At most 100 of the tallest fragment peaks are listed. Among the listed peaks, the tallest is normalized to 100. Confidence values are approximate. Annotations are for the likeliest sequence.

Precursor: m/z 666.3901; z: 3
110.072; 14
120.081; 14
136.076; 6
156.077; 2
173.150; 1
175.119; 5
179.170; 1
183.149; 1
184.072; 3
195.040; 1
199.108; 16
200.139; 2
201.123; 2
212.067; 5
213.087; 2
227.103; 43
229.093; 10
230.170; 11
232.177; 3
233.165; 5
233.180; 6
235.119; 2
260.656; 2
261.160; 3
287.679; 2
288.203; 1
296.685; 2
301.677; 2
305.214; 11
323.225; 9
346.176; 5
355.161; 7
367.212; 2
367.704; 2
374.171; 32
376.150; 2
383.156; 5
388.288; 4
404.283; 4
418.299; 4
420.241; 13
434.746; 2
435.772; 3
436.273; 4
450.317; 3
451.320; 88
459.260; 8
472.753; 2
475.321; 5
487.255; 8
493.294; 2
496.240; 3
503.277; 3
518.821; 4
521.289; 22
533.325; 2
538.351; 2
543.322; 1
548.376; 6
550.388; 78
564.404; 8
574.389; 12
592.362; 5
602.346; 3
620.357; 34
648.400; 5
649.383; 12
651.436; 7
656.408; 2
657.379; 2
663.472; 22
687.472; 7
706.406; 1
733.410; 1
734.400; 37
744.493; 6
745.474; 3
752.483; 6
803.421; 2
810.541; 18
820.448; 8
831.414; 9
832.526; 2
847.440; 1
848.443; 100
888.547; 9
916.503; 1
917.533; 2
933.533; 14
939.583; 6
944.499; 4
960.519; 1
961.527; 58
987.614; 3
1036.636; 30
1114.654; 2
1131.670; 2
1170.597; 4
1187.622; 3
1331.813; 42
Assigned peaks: 451.320 = y(1) | 550.388 = y(2) | 663.472 = y(3) | 810.541 = y(4) | 939.583 = y(5) | 1036.636 = y(6) | 518.821 = y(6)++ | 420.241 = b(1) | 521.289 = b(2) | 620.357 = b(3) | 734.400 = b(4) | 848.443 = b(5) | 961.527 = b(6) | 1187.622 = b(8) | 503.277 = b(2)-H2O | 602.346 = b(3)-H2O | 831.414 = b(5)-NH3 | 944.499 = b(6)-NH3 | 1170.597 = b(8)-NH3 | 493.294 = a(2) | 592.362 = a(3) | 706.406 = a(4) | 820.448 = a(5) | 933.533 = a(6) | 199.108 = int(PE-CO) | 201.123 = int(TV) | 227.103 = int(PE) | 229.093 = int(NN) | 233.165 = int(FI-CO) | 261.160 = int(FI) | 374.171 = int(PEF) | 487.255 = int(LPEF) | 120.081 = immonium F | 305.214 = whole tag
Top candidate: (tmtpro)-DTVNNLPEFIVK(tmtpro) [0.99]
PTMs: a TMTpro tag on the N-terminus and a TMTpro tag on K12
Molecular formula: C79[13C]14H151N17[15N]4O26
Calculated monoisotopic mass: 1996.1490 Da
Precursor mass error: -0.3 ppm
Share of listed intensity explained: 71%
Bond coverage: 11 of 11
Taxon: Python bivittatus
Measured neutral mass: 1996.148 Da
Order taken from the database: none

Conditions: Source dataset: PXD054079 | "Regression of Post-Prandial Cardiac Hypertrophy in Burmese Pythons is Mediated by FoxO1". The sample originates from Python bivittatus. Conditions of this sample: material: heart ventricle tissue; mixed: pooled feeding timepoints (TMT multiplex). The proteins underwent trypsin digestion. Spectrometer: Q Exactive HF-X. The software merged each recognised isotope cluster into one peak at charge 1.